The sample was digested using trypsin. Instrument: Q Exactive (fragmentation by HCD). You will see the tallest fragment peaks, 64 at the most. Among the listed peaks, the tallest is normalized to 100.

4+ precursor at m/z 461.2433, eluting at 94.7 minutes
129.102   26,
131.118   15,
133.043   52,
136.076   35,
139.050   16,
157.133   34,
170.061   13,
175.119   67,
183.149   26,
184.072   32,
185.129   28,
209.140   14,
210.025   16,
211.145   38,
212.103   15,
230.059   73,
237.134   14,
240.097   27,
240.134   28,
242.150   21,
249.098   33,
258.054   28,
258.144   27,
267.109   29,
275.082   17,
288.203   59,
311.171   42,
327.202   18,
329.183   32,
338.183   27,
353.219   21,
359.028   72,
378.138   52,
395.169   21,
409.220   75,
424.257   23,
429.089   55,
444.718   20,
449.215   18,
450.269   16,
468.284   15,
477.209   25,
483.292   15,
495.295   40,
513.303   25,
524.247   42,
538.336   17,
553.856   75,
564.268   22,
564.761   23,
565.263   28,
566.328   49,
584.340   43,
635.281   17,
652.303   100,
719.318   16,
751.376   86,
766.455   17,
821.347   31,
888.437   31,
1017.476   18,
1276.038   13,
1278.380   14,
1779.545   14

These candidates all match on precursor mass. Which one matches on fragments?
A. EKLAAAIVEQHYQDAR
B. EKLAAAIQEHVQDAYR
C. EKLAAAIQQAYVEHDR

B = EKLAAAIQEHVQDAYR. Counting the matched b and y ions gives 5 for A, 12 for B and 5 for C.

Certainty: 0.99
Assignments:
- 652.303: y5
- 751.376: y6
- 409.220: y3
- 175.119: y1
- 566.328: b6-H2O
- 584.340: b6
- 524.247: y4
- 495.295: b5-H2O
- 136.076: imm Y
- 888.437: y7
- 565.263: y9-NH3(2+) iso1
- 240.134: b2-H2O
- 258.144: b2
- 338.183: y2
- 513.303: b5
- 424.257: b4-H2O
- 564.761: y9-NH3(2+)
- 564.268: y9-H2O(2+)
- 395.169: internal-QEH
- 353.219: b3-H2O
- 444.718: y7(2+)
- 1017.476: y8
- 327.202: internal-LAAA
- 635.281: y5-NH3